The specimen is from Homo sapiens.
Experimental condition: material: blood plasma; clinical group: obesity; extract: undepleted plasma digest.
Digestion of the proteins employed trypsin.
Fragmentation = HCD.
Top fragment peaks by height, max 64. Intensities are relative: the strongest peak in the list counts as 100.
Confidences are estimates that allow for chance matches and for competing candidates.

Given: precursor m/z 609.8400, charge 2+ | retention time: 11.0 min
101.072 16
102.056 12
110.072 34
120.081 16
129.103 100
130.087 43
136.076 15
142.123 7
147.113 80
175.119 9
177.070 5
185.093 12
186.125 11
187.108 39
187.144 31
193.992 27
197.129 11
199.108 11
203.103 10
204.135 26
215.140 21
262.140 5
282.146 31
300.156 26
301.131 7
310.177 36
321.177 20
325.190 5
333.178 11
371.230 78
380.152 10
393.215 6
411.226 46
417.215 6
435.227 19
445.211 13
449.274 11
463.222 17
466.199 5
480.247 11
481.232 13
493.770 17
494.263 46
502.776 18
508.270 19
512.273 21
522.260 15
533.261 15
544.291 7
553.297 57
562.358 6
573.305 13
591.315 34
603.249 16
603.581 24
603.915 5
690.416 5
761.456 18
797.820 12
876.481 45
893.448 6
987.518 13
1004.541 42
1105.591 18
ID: ITQDAQLKSSK (99%)
Mods: none; Formula: C51H91N15O19; Precursor error: +3.2 ppm; Backbone bonds with an ion: 9 of 10; Source protein: Corticosteroid-binding globulin (SERPINA6, P08185); Position in protein: 334-344; Organism: Homo sapiens; Residues whose order the peaks leave open: none
Peak labels: 129.103 -> y1-H2O | 147.113 -> y1 | 553.297 -> y10++ | 494.263 -> y9-NH3++ | 876.481 -> y8 | 130.087 -> y1-NH3 | 1004.541 -> y9 | 187.144 -> a2 | 215.140 -> b2 | 321.177 -> y3 | 1105.591 -> y10 | 502.776 -> y9++ | 761.456 -> y7 | 493.770 -> y9-H2O++ | 101.072 -> Q immonium | 987.518 -> y9-NH3 | 449.274 -> y4 | 197.129 -> b2-H2O | 544.291 -> y10-H2O++ | 562.358 -> y5 | 690.416 -> y6 | 325.190 -> b3-H2O